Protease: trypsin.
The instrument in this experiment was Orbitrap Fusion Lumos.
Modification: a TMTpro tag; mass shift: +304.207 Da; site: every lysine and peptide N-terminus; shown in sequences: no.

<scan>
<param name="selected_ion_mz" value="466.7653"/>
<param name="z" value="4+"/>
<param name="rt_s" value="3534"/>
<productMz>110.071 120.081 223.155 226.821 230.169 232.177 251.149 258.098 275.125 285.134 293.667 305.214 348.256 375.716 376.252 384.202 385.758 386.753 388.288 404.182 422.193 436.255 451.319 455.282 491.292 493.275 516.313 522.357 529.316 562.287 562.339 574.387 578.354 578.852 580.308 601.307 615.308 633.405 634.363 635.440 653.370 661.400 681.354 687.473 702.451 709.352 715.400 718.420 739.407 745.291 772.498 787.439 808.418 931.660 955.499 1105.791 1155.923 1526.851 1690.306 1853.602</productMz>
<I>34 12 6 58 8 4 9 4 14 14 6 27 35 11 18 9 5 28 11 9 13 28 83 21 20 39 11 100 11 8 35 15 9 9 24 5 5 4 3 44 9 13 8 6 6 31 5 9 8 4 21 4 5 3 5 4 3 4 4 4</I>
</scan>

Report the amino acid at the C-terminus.
Lysine, written K.

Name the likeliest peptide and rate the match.
MGSEVFHHLAK
Probability correct: 99%

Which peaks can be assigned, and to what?
* 110.071 = imm(H)
* 120.081 = imm(F)
* 223.155 = HL-CO internal
* 251.149 = HL internal
* 275.125 = HH internal
* 285.134 = FH internal
* 305.214 = intact tag
* 384.202 = VFH internal
* 386.753 = y4^2
* 422.193 = FHH internal
* 436.255 = b1
* 451.319 = y1
* 455.282 = y5^2
* 493.275 = b2
* 522.357 = y2
* 578.354 = y7^2
* 578.852 = y7^2 M+1
* 580.308 = b3
* 615.308 = b8^2
* 634.363 = y8-NH3^2
* 635.440 = y3
* 681.354 = a4
* 709.352 = b4
* 772.498 = y4
* 808.418 = b5

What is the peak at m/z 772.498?
You are looking at y4 at m/z 772.498, which corresponds to the last 4 residues (HLAK), charge 1+.

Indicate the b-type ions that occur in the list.
b1, b2, b3, b4, b5 and b8.

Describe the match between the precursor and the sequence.
-0.1 ppm, based on a calculated m/z of 466.7653.

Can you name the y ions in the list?
y1, y2, y3, y4, y5 and y7.